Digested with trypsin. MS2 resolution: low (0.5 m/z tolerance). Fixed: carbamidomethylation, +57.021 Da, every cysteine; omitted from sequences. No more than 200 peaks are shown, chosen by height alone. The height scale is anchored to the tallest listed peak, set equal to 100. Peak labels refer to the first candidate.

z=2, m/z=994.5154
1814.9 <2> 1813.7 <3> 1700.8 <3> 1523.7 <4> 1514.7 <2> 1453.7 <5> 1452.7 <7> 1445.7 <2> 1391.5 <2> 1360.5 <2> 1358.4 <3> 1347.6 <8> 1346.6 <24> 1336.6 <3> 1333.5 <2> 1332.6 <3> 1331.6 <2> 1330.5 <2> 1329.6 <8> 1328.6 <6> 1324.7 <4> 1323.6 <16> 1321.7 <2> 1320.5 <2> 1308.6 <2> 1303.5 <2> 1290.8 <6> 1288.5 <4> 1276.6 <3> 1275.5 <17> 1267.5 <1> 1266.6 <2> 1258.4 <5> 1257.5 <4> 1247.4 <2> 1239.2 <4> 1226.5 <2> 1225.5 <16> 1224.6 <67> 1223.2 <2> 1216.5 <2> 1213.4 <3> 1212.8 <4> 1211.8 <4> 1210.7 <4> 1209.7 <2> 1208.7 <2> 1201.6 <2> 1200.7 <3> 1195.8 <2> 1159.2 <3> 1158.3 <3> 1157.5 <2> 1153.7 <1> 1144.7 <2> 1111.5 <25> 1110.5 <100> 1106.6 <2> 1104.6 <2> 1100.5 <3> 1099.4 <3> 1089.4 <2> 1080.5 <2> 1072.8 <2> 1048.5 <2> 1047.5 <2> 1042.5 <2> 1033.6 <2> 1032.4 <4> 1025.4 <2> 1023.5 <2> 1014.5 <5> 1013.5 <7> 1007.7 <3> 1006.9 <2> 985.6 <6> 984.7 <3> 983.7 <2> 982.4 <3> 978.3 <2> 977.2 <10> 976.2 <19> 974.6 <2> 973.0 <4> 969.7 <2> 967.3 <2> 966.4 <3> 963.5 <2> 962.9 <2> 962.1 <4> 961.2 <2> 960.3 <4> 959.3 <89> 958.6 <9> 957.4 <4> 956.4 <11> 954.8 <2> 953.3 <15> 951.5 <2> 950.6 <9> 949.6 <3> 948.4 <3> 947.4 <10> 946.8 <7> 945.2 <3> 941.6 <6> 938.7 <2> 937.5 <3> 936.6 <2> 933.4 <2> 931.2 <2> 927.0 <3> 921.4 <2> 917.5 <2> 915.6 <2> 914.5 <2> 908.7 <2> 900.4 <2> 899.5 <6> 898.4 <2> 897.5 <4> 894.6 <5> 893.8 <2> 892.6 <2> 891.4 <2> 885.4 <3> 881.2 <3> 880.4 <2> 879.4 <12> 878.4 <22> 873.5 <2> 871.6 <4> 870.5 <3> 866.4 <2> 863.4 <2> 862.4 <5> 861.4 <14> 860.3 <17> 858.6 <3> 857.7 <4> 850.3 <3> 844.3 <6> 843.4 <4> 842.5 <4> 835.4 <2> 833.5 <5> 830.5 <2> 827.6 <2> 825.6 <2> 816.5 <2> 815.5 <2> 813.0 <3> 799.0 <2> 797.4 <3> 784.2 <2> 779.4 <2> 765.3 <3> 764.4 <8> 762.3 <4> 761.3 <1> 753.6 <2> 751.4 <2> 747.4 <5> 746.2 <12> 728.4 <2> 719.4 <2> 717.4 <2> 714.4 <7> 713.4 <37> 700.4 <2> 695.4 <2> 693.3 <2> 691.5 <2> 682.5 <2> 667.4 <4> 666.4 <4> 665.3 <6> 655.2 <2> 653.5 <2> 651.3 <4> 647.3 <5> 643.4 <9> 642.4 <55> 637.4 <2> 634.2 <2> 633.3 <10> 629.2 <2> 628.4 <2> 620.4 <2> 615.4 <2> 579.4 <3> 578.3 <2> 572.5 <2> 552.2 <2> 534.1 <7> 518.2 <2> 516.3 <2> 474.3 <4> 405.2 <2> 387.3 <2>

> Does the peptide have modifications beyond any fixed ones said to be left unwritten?
No, none to report.

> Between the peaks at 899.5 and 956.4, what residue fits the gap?
The spacing of 56.9 matches glycine (G), whose residue mass is 57.0.

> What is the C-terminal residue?
It is arginine (R).

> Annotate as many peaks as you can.
y3 +VLR 387.3, y4 +S 474.3, y6 +PA 642.4, y7 +A 713.4, y8 +W 899.5, y9 +G 956.4, y10 +G 1013.5, y11 +P 1110.5, y12 +N 1224.6, y13 +V 1323.6, y14 +E 1452.7, y15 +A 1523.7, b6 665.3, b7 +V 764.4, b8 +N 878.4, b10 +PG 1032.4, b12 +GW 1275.5, b13 +A 1346.6, b17 1700.8, b5-H2O 518.2, b6-H2O 647.3, b7-H2O 746.2, b8-H2O 860.3, b12-H2O 1257.5, b13-H2O 1328.6, b13-NH3 1329.6, a8 850.3, a9 947.4, y6 13C 643.4, y7 13C 714.4, b7-H2O 13C 747.4, b7 13C 765.3, b8 13C 879.4, y8 13C 900.4, b10 13C 1033.6, y11 13C 1111.5, y12 13C 1225.5, b12 13C 1276.6, y13 13C 1324.7, b13-NH3 13C 1330.5, b13 13C 1347.6, y14 13C 1453.7

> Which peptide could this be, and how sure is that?
ISYTAEVNPGGWAPASVLR
ID confidence: 0.99

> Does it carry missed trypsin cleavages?
No, none.